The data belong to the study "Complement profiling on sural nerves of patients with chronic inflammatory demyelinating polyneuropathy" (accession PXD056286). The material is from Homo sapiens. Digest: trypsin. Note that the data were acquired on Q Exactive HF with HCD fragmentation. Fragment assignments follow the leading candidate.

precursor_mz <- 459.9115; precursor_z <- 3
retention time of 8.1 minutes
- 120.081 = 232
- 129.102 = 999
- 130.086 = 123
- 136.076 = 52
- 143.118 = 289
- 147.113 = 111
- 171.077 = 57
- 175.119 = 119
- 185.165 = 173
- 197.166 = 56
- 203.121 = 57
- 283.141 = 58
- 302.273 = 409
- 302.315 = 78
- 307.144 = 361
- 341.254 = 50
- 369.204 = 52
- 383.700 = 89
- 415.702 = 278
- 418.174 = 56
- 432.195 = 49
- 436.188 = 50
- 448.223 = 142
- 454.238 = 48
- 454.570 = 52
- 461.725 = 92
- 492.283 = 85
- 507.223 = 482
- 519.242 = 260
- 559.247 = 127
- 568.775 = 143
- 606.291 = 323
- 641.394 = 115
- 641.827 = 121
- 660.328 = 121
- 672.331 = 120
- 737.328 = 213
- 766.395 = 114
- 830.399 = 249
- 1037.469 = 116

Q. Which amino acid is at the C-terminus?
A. Residue: lysine (K).

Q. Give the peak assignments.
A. 129.102 y(1)-H2O; 130.086 y(1)-NH3; 147.113 y(1); 307.144 y(2); 341.254 b(3); 418.174 y(3)-H2O; 436.188 y(3); 454.238 p-NH3³⁺; 454.570 p-NH3³⁺+i; 461.725 y(8)²⁺; 507.223 y(4); 519.242 y(9)²⁺; 568.775 y(10)²⁺; 606.291 y(5); 641.394 b(6); 737.328 y(6); 1037.469 y(9)

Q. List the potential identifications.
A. KLVN(+0.98)GKMVAEC(+57.02)K (very strong, 99%)

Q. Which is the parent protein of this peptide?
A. Myelin P2 protein (PMP2, P02689), residues 108 to 119.

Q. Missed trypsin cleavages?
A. Count: 2. Location: after K1 and K6.

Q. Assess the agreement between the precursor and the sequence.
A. Using the theoretical m/z of 459.9125, one obtains an error of -2.1 ppm.

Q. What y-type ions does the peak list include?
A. y1, y2, y3, y4, y5, y6, y8, y9 and y10.